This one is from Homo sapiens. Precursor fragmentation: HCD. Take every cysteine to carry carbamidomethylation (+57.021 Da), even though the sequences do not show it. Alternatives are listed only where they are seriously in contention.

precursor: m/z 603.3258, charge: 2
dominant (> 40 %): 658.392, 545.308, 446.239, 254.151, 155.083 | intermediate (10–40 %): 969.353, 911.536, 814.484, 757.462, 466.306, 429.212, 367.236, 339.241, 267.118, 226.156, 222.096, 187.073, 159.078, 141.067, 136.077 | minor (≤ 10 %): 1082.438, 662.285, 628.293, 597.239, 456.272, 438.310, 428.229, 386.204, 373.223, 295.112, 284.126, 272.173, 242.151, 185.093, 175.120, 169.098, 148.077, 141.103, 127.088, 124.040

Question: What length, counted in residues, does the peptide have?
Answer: Peptide length = 11 residues.

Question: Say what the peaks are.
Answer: 175.120 (y1); 446.239 (y4); 545.308 (y5); 658.392 (y6); 757.462 (y7); 814.484 (y8); 911.536 (y9); 456.272 (y9²⁺); 295.112 (b2); 428.229 (y4-H2O); 429.212 (y4-NH3); 267.118 (a2); 127.088 (PG-CO internal); 155.083 (PG internal); 185.093 (PS internal); 254.151 (PGV internal); 367.236 (PGVL internal); 466.306 (PGVLV internal); 136.077 (imm Y)

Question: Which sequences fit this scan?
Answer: MYPGVLVPSSR, very high

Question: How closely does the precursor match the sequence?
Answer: We calculate m/z 603.3210, so the error is +8.0 ppm.